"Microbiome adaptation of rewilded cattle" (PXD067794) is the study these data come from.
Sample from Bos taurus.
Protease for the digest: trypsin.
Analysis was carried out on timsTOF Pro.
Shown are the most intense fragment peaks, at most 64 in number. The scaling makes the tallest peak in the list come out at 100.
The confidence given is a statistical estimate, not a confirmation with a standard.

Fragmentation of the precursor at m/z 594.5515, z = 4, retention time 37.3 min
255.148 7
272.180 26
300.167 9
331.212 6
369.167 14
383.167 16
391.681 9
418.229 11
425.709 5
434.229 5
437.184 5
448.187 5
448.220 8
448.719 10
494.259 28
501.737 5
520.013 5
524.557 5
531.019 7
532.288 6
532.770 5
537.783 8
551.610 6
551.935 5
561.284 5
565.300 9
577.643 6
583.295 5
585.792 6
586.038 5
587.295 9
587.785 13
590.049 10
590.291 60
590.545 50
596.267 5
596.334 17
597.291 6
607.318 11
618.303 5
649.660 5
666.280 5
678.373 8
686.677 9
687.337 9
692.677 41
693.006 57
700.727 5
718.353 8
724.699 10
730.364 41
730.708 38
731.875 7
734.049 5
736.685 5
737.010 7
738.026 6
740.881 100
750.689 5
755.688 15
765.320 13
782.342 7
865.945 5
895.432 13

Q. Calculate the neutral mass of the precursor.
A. 2374.177 Da, the result of (m/z minus 1.00728) times 4.

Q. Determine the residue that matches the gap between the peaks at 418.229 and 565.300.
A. The interval measures 147.071 and matches phenylalanine (F), residue mass 147.068.

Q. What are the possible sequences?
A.
- WLEESHIPATHTASHIFSPSK	confident, 99%

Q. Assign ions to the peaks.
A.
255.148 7 ?
272.180 26 a2
300.167 9 b2
331.212 6 ?
369.167 14 ?
383.167 16 ?
391.681 9 b6^2
418.229 11 y4
425.709 5 ?
434.229 5 ?
437.184 5 ?
448.187 5 ?
448.220 8 b7^2
448.719 10 ?
494.259 28 y14^3
501.737 5 ?
520.013 5 ?
524.557 5 ?
531.019 7 ?
532.288 6 ?
532.770 5 ?
537.783 8 y10^2
551.610 6 ?
551.935 5 ?
561.284 5 ?
565.300 9 y5
577.643 6 y16^3
583.295 5 ?
585.792 6 ?
586.038 5 ?
587.295 9 ?
587.785 13 ?
590.049 10 parent-H2O^4
590.291 60 parent-NH3^4
590.545 50 parent-NH3^4 iso1
596.267 5 ?
596.334 17 ?
597.291 6 ?
607.318 11 ?
618.303 5 ?
649.660 5 y18^3
666.280 5 ?
678.373 8 y6
686.677 9 ?
687.337 9 ?
692.677 41 y19^3
693.006 57 y19^3 iso1
700.727 5 ?
718.353 8 ?
724.699 10 ?
730.364 41 y20^3
730.708 38 ?
731.875 7 y14-H2O^2
734.049 5 ?
736.685 5 ?
737.010 7 ?
738.026 6 ?
740.881 100 y14^2
750.689 5 ?
755.688 15 ?
765.320 13 ?
782.342 7 b6
865.945 5 y16^2
895.432 13 b7

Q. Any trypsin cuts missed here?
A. There are none.

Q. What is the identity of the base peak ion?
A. What appears at m/z 740.881 is y14^2, namely the last 14 residues (PATHTASHIFSPSK), charge 2+.

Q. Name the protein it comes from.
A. Pregnancy zone protein (LOC506828, F1MJK3), residues 432 to 452.

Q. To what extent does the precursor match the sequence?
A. Since the calculated m/z is 594.5499, the error works out to +2.6 ppm.